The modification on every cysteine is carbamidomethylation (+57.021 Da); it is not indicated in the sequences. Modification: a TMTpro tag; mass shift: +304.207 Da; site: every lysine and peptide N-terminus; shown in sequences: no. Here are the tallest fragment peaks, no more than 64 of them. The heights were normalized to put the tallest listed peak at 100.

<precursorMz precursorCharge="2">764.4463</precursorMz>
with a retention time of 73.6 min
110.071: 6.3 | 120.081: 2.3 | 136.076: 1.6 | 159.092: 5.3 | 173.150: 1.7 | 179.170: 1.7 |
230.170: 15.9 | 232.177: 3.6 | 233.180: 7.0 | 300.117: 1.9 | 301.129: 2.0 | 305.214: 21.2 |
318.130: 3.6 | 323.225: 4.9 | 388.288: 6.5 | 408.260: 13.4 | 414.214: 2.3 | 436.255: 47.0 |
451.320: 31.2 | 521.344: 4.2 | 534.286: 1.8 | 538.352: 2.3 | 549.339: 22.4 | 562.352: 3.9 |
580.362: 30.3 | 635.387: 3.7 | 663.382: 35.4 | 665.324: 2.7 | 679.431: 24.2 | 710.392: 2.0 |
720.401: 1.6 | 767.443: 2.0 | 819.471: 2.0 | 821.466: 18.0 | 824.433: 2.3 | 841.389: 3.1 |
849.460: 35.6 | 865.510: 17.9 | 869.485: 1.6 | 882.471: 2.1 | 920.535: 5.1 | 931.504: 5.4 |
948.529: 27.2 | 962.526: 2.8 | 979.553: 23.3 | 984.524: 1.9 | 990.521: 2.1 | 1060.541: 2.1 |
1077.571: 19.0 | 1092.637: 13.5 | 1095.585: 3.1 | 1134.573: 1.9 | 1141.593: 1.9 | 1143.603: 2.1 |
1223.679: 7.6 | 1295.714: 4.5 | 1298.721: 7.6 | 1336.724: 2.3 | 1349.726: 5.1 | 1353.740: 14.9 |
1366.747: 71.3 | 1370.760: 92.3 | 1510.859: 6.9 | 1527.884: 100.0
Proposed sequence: MINWVEK
Match confidence: very strong, 99%
Modified residues: only the fixed ones; Elemental formula: C58[13C]14H116N12[15N]4O17S; Matched intensity: 63%; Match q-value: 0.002; Peptide ends: one end was not made by the enzyme; Stretches of unproven order: none
Interpreted peaks: 159.09 imm W, 301.13 int NW, 305.21 intact tag, 408.26 a1, 414.21 int INW, 436.26 b1, 451.32 y1, 521.34 a2, 549.34 b2, 562.35 y2-H2O, 580.36 y2, 635.39 a3, 663.38 b3, 679.43 y3, 821.47 a4, 849.46 b4, 865.51 y4, 920.54 a5, 931.50 b5-NH3, 948.53 b5, 962.53 y5-NH3, 979.55 y5, 1060.54 b6-NH3, 1077.57 b6, 1092.64 y6, 1527.88 prec

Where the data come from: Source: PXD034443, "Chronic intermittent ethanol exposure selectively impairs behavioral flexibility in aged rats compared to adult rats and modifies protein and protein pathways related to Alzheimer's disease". Source organism: Rattus norvegicus. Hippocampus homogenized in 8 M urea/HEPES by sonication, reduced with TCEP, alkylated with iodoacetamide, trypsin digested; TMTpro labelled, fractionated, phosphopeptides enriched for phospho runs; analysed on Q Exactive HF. Conditions of this sample: material: hippocampus; time: young adult (8 weeks old at start); tmt mix: ethanol gavage and water gavage rats; fraction: 15. Enzymatic digestion was performed using trypsin. Measured on Q Exactive HF.